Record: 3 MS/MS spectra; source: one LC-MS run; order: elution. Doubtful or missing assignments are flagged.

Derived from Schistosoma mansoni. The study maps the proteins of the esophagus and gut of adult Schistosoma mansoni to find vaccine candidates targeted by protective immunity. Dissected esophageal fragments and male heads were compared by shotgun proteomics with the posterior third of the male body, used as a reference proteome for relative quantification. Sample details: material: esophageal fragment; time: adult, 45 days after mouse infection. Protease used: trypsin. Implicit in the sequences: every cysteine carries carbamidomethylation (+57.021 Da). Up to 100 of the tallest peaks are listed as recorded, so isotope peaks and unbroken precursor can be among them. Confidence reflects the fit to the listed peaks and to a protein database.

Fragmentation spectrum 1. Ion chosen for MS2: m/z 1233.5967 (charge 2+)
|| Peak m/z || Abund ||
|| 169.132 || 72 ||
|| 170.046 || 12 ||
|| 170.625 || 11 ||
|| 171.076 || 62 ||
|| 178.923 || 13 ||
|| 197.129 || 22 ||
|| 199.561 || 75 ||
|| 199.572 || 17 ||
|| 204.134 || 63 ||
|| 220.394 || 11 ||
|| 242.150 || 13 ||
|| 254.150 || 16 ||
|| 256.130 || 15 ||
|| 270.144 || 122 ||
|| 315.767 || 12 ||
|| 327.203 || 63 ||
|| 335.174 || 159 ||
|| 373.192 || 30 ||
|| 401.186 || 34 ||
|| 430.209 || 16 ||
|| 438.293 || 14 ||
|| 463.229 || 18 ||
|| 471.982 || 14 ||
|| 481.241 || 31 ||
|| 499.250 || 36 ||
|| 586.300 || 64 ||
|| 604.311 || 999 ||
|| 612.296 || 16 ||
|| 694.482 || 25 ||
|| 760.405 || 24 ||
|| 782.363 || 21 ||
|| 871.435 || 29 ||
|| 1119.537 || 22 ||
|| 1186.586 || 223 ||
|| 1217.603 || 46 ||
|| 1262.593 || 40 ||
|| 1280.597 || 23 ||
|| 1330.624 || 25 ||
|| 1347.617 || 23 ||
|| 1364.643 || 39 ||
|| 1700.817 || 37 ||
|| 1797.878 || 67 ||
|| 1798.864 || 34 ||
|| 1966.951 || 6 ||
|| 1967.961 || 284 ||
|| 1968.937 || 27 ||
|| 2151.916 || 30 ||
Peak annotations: 204.134: y2 +GK; 335.174: y3 +M; 604.311: y6 +P[Oxidation]GV; 760.405: y8 +GV; 1186.586: y12; 1700.817: y18; 1797.878: y19 +P; 1967.961: y21 +P[Oxidation]G; 256.130: b3 +TGP; 499.250: b6 +VGS; 612.296: b7 +P[Oxidation]; 1280.597: b15; 871.435: y9-NH3; 481.241: b6-H2O; 1262.593: b15-H2O; 169.132: internal-PV-CO; 171.076: internal-P[Oxidation]G; 197.129: internal-PV; 254.150: internal-GPV; 270.144: internal-GVP[Oxidation]; 401.186: internal-P[Oxidation]GVM
Interpretation: TGPVGSP[Oxidation]GPP[Oxidation]GSLGSP[Oxidation]GQQGVP[Oxidation]GVMGK, 40%

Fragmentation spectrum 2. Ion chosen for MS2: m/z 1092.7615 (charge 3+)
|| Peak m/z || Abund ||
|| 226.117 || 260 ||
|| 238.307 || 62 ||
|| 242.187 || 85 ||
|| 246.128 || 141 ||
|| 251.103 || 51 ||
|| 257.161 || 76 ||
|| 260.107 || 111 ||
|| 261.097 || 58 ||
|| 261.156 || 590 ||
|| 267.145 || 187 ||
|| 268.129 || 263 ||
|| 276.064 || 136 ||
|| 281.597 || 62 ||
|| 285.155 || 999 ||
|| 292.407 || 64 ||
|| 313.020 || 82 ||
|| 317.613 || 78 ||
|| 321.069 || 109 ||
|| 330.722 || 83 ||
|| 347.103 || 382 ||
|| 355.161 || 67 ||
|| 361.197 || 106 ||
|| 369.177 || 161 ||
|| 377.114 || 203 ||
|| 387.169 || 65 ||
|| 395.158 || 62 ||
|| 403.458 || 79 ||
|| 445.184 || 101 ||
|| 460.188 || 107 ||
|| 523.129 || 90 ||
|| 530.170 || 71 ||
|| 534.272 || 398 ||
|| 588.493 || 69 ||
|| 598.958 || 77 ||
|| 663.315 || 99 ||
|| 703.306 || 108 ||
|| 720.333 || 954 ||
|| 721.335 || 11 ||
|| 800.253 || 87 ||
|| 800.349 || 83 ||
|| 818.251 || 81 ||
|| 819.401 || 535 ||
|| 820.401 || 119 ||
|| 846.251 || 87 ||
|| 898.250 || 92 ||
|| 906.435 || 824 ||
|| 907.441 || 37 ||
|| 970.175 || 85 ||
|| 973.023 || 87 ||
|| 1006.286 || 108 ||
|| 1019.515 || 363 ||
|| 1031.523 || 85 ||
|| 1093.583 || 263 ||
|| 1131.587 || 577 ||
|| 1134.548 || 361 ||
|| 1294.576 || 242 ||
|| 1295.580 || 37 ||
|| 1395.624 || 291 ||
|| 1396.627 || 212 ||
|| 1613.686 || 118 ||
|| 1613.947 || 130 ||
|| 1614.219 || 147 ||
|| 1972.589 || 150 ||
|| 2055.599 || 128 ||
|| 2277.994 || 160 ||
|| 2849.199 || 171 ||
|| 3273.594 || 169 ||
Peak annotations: 261.156: y2 +KN; 534.272: y4 +CI; 663.315: y5 +E; 720.333: y6 +G; 819.401: y7 +V; 906.435: y8 +S; 1019.515: y9 +L; 1134.548: y10 +D; 1294.576: y11 +C; 1395.624: y12 +T; 285.155: b3 +NAV; 445.184: b4 +C; 703.306: y6-NH3; 267.145: b3-H2O; 268.129: b3-NH3; 257.161: a3; 242.187: internal-IK; 260.107: internal-VC; 276.064: internal-CD; 321.069: internal-CC; 347.103: internal-GEC; 377.114: internal-TCD; 460.188: internal-GECI; 523.129: internal-CCSD; 721.335: y6 iso1; 820.401: y7 iso1; 907.441: y8 iso1; 1295.580: y11 iso1; 1396.627: y12 iso1
Interpretation: NAVCCSDGEHCCPNGYTCDLSVGECIKN, 90%
Calculated mass: 3275.2505 Da; Precursor error: +3.7 ppm; Matched intensity: 64%; Protein match: Putative granulin (A0A3Q0KSR3); Order taken from the database: N1-V3, C5-Y16, C25-I26, K27-N28

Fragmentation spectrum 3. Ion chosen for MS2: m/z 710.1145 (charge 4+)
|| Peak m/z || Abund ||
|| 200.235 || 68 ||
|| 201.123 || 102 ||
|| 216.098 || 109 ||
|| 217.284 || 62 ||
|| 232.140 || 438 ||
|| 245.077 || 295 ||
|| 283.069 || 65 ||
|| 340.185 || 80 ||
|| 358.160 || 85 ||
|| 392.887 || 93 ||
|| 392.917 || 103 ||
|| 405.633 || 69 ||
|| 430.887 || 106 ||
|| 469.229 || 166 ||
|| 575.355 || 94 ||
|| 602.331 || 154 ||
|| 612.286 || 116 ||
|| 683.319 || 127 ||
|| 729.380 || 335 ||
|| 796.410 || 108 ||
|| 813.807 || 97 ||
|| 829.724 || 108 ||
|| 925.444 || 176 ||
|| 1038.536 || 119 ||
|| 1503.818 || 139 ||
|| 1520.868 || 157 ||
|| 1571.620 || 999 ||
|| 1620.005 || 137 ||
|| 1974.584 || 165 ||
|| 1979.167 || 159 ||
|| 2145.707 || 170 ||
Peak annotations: 232.140: y2 +GR; 612.286: y5 +HQN[Deamidated]; 683.319: y6 +A; 796.410: y7 +L; 925.444: y8 +E; 1038.536: y9 +I; 340.185: b3 +PIE; 469.229: b4 +E; 729.380: b6 +LF; 358.160: internal-IDE
Interpretation: PIEELFVQSIDELASQIELAHQN[Deamidated]GR, 90%
Calculated mass: 2836.4243 Da; Precursor error: +1.6 ppm; Matched intensity: 34%; Protein match: Thioredoxin domain-containing protein 17 (G4V5Q2); Order taken from the database: P1-E3, L5-F6, V7-Q16, H21-N23, G24-R25